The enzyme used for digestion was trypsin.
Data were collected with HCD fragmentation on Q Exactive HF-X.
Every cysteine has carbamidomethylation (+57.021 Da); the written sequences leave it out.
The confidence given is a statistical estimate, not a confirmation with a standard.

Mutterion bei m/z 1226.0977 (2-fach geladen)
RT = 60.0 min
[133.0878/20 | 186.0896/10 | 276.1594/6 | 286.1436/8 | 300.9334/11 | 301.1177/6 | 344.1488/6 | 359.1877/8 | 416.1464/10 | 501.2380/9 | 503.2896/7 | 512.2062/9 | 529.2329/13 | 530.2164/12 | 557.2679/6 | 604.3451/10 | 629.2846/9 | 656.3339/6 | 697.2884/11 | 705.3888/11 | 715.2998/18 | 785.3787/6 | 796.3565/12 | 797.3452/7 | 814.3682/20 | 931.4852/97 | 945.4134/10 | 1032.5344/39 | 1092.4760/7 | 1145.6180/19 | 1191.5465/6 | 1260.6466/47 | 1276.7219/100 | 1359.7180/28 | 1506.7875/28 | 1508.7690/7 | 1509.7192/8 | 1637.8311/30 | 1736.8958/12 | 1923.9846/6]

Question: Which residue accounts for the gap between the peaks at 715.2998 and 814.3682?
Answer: For a gap of 99.0684, the match is valine (V), with residue mass 99.0684.

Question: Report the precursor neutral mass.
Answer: With 1.00728 as the proton mass, (m/z − 1.00728) × 2 = 2450.181 Da.

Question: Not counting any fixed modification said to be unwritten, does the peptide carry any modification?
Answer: None to report.

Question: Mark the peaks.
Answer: 931.49 [y8], 1260.65 [y11], 1032.53 [y9], 1637.83 [y14], 1506.79 [y13], 1359.72 [y12], 814.37 [b8], 1145.62 [y10], 715.30 [b7], 529.23 [b5], 1736.90 [y15], 796.36 [b8-H2O], 705.39 [y6], 697.29 [b7-H2O], 416.15 [b4], 945.41 [b9], 186.09 [b2], 501.24 [a5], 512.21 [b5-NH3], 286.14 [int. DLG], 797.35 [b8-NH3], 503.29 [y4], 1092.48 [b10], 344.15 [int. DDL], 656.33 [int. PETTQV], 1191.55 [b11], 557.27 [int. PETTQ], 301.12 [b3], 276.16 [y2]

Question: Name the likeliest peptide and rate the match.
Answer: GQDDLGEVMFVDLTPETTQVEK
Match confidence: high

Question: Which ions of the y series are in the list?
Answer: y2, y4, y6, y8, y9, y10, y11, y12, y13, y14 and y15.

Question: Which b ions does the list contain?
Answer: b2, b3, b4, b5, b7, b8, b9, b10 and b11.